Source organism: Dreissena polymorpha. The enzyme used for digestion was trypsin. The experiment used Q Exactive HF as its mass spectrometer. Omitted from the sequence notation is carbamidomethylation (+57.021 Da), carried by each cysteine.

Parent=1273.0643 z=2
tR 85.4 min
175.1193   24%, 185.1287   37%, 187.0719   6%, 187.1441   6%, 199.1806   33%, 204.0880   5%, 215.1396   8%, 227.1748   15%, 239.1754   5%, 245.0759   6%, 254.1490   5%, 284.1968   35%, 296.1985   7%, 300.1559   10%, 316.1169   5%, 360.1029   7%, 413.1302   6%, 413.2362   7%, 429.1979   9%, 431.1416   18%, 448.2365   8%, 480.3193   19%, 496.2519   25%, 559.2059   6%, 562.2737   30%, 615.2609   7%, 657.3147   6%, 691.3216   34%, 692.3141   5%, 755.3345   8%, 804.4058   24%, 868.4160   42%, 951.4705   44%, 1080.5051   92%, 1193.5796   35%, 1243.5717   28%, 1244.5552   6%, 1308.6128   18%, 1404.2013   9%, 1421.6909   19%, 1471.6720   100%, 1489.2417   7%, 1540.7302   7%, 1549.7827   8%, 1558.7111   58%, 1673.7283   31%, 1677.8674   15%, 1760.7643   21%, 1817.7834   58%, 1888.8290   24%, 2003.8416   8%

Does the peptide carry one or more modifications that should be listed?
No reportable modification.

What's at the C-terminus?
The residue is arginine (R).

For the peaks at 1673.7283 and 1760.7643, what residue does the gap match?
A gap of 87.0360 fits serine (S), residue mass 87.0320.

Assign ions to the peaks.
175.1193 is y1, 448.2365 is y3, 562.2737 is y4, 691.3216 is y5, 804.4058 is y6, 951.4705 is y7, 1080.5051 is y8, 1243.5717 is y9, 1471.6720 is y11, 1558.7111 is y12, 1673.7283 is y13, 1760.7643 is y14, 1817.7834 is y15, 1888.8290 is y16, 2003.8416 is y17, 227.1748 is b2, 413.2362 is b4, 657.3147 is b6, 199.1806 is a2, 185.1287 is internal-IA, 187.0719 is internal-AD, 245.0759 is internal-DE, 300.1559 is internal-IAD, 316.1169 is internal-ADE, 360.1029 is internal-DED, 429.1979 is internal-IADE, 431.1416 is internal-ADED

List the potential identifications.
#1 LIADEDAGSDSPMYEFIENCLR | 99%

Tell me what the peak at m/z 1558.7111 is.
It is y12 at m/z 1558.7111: the last 12 residues (SPMYEFIENCLR), charge 1+.

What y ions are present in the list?
y1, y3, y4, y5, y6, y7, y8, y9, y11, y12, y13, y14, y15, y16 and y17.

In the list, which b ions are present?
b2, b4 and b6.

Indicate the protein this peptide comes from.
Coatomer subunit gamma (DPMN_129937, A0A9D4JYQ5), residues 187 to 208.